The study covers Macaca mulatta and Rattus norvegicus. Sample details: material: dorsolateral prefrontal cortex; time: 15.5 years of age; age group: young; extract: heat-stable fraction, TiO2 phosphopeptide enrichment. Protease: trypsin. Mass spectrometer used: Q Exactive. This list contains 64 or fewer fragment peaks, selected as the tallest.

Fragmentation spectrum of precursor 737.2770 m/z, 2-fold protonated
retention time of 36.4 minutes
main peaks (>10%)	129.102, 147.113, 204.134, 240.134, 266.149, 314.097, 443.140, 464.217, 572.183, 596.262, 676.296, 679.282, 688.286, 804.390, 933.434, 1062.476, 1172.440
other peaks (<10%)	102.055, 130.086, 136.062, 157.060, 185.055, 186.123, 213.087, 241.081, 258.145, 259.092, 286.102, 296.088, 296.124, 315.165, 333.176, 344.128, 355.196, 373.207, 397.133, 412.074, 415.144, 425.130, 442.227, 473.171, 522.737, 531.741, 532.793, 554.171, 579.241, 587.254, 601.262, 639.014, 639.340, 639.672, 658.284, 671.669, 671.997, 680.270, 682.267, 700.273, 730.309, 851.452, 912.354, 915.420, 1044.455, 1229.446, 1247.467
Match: S[Phospho]DEEEKPDMEGK (confidence 0.99)
Modifications: phosphorylation on S1 | Elemental formula: C55H89N14O29PS | Theoretical neutral mass: 1472.5378 Da | Precursor mass error: +1.1 ppm | Backbone bonds with an ion: 10 of 11 | Neutral mass: 1472.539 Da | Residues the ladder does not order: S1-D2
Fragment annotation:
688.286: precursor-H3PO4++
676.296: y6
204.134: y2
129.102: y1-H2O
314.097: b3-H3PO4
804.390: y7
464.217: y4
443.140: b4-H3PO4
933.434: y8
147.113: y1
1062.476: y9
572.183: b5-H3PO4
1172.440: b10-H3PO4
596.262: y10++
240.134: int EK-H2O
186.123: y2-H2O
912.354: b8-H3PO4
259.092: int EE
315.165: y3-H2O
333.176: y3
587.254: y10-H2O++
473.171: int PDME
130.086: y1-NH3
522.737: y9-H2O++
185.055: b2-H3PO4
579.241: y5
1044.455: y9-H2O
102.055: imm(E)
658.284: y6-H2O
700.273: b6-H3PO4
241.081: int EE-H2O
915.420: y8-H2O
531.741: y9++
258.145: int EK
213.087: int PD
344.128: int PDM
355.196: int EKP
412.074: b3